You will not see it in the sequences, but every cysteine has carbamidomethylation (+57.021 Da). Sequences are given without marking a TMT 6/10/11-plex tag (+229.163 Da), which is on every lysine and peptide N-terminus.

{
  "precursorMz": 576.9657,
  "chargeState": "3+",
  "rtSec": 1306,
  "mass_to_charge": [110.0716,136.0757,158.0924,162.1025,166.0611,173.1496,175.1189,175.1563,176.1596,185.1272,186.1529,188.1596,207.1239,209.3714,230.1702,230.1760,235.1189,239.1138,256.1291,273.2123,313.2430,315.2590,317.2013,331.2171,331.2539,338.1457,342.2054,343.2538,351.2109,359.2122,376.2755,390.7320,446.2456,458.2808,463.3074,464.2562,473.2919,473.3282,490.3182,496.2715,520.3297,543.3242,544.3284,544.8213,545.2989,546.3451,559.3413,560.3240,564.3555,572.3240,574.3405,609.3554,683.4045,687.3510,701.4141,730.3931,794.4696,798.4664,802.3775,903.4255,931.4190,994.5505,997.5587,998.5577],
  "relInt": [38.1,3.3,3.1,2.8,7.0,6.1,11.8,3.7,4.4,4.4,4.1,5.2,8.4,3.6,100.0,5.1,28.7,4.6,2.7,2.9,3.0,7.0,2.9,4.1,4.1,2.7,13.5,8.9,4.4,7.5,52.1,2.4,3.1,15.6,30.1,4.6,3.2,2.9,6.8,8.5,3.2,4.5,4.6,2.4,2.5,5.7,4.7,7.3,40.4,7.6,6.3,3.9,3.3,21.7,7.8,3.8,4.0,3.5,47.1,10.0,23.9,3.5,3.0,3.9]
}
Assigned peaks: 110.0716 is immonium H, 207.1239 is int. PH-CO, 230.1702 is intact tag, 235.1189 is int. PH, 239.1138 is int. HT, 315.2590 is a1, 342.2054 is y4-H2O 2+, 343.2538 is b1, 351.2109 is y4 2+, 376.2755 is y1, 390.7320 is y5-H2O 2+, 458.2808 is b2, 463.3074 is y2, 464.2562 is y6 2+, 544.3284 is a3, 546.3451 is y3-H2O, 564.3555 is y3, 572.3240 is b3, 683.4045 is y4-H2O, 687.3510 is b4, 701.4141 is y4, 798.4664 is y5, 802.3775 is b5, 903.4255 is a6, 931.4190 is b6
Sequence: IDNDDEPHTSK (0.99)
Modifications: only the fixed ones | Mass error: +1.2 ppm | Share of listed intensity explained: 74% | Organism: Homo sapiens | Precursor neutral mass: 1727.875 Da | Residues whose order the peaks leave open: none

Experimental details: Biological source: Homo sapiens. Proteins were proteolysed with trypsin. The spectra come from Q Exactive HF, and fragmentation was by HCD.